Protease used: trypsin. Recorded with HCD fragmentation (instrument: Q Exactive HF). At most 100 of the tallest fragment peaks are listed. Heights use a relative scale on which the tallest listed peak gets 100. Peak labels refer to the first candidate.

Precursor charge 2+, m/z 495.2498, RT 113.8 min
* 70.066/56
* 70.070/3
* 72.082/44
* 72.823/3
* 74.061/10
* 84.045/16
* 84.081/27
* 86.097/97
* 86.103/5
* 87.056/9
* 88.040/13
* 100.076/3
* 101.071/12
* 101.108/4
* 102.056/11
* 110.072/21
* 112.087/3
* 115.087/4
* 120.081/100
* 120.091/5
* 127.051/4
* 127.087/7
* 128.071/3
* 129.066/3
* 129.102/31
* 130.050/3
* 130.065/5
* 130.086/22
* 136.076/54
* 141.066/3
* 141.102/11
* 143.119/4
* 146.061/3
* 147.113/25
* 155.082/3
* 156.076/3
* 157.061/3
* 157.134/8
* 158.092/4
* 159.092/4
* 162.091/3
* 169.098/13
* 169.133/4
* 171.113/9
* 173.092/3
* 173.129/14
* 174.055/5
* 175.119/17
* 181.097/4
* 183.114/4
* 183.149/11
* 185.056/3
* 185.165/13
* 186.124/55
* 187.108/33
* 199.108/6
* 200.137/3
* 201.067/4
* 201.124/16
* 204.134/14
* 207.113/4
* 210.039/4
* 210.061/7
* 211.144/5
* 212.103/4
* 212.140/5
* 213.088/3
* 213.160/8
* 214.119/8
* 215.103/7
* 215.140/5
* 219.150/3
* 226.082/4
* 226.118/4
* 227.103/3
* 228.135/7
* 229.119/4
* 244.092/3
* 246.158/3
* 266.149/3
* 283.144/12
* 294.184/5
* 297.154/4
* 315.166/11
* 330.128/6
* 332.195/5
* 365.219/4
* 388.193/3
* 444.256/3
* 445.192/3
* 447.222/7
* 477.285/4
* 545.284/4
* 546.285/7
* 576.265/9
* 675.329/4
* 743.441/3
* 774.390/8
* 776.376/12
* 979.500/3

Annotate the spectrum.
147.113,y1
204.134,y2
332.195,y3
447.222,y4
576.265,y5
675.329,y6
776.376,y7
214.119,b2
315.166,b3
129.102,y1-H2O
130.086,y1-NH3
187.108,y2-NH3
297.154,b3-H2O
87.056,a1
186.124,a2
445.192,TVED internal
72.082,imm(V)
74.061,imm(T)
84.045,imm(E-H2O)
84.081,imm(K-NH3)
88.040,imm(D)
101.071,imm(Q)
101.108,imm(K)
102.056,imm(E)

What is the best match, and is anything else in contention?
NVTVEDQGK
Certainty: very high

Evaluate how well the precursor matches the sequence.
Against the calculated m/z of 495.2485, the error is +2.5 ppm.